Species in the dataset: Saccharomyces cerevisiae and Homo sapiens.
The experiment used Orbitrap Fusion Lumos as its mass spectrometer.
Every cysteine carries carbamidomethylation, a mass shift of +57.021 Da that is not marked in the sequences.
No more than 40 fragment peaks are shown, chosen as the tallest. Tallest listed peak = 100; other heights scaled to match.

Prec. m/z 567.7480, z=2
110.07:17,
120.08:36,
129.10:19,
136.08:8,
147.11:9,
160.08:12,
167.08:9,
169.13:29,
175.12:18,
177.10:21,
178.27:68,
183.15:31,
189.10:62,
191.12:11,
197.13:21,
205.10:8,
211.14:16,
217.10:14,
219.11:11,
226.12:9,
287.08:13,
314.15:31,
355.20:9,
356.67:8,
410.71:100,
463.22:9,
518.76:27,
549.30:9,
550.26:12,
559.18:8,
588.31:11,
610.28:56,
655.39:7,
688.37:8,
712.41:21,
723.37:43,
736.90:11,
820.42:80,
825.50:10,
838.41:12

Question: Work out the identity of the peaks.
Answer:
mz,ion
410.71,y7 2+
820.42,y7
610.28,y5
723.37,y6
120.08,F immonium
183.15,int PL-CO
314.15,b3-H3PO4
518.76,precursor-H3PO4 2+
129.10,y1-H2O
211.14,int PL
217.10,b2-H3PO4
287.08,a2
463.22,y4
147.11,y1

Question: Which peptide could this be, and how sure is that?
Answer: S[+79.9663]FPLFDNSK
Confidence in the match: high
Other possibilities: none close

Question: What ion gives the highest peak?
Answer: The annotation at m/z 410.71 is y7 2+, which stands for the last 7 residues (PLFDNSK), charge 2+.

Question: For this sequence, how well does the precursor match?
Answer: Against the calculated m/z of 567.7470, the error is +1.8 ppm.

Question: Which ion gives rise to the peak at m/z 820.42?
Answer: m/z 820.42 corresponds to y7, i.e. the last 7 residues (PLFDNSK), charge 1+.